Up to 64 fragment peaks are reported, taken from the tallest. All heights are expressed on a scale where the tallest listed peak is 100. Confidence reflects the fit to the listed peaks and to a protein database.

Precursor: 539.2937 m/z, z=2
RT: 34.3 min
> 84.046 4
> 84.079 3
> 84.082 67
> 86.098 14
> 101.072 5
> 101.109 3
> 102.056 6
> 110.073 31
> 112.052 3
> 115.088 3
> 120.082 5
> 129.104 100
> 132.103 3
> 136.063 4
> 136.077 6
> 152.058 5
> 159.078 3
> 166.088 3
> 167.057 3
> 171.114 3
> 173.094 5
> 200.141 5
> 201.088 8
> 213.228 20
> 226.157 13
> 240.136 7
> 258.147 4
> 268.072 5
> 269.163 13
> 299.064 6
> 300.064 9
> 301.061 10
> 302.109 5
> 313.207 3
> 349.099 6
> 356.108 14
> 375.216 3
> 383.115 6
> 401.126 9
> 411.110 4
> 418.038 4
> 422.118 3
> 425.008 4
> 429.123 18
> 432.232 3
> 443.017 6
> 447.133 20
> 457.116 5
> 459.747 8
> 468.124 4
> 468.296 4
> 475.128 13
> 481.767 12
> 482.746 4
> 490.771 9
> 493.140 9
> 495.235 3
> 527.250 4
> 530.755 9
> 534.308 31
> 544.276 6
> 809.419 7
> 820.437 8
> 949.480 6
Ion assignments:
  132.103 y1
  269.163 y2
  534.308 y5
  820.437 y8
  949.480 y9
  258.147 b2
  544.276 b5
  809.419 b8
  240.136 b2-H2O
  527.250 b5-NH3
  101.109 a1
  84.046 E-H2O immonium
  84.082 K-NH3 immonium
  86.098 L/I immonium
  101.072 Q immonium
  102.056 E immonium
  110.073 H immonium
ID: KESAQPPAHL
Confidence in the match: secure
Next best: none
Monoisotopic mass: 1076.5615 Da
Share of listed intensity explained: 35%
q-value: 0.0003
Protein: Copper chaperone for superoxide dismutase (CCS, O14618)
Residues: 265-274
Order not fixed by the main ion series: S3-Q5, P6-A8

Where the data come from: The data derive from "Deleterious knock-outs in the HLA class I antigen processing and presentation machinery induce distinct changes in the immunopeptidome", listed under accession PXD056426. Species: Homo sapiens. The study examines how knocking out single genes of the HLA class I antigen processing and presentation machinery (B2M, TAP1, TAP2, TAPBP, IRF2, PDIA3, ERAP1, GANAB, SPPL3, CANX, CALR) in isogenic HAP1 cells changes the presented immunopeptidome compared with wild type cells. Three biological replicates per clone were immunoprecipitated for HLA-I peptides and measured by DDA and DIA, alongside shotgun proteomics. Conditions of this sample: strain: HAP1; material: cultured cells; extract: HLA class I immunopeptides (W6/32 immunoprecipitation). The peptides were not produced by a protease digestion step. Instrument used: Q Exactive HF. Fragmentation used: HCD.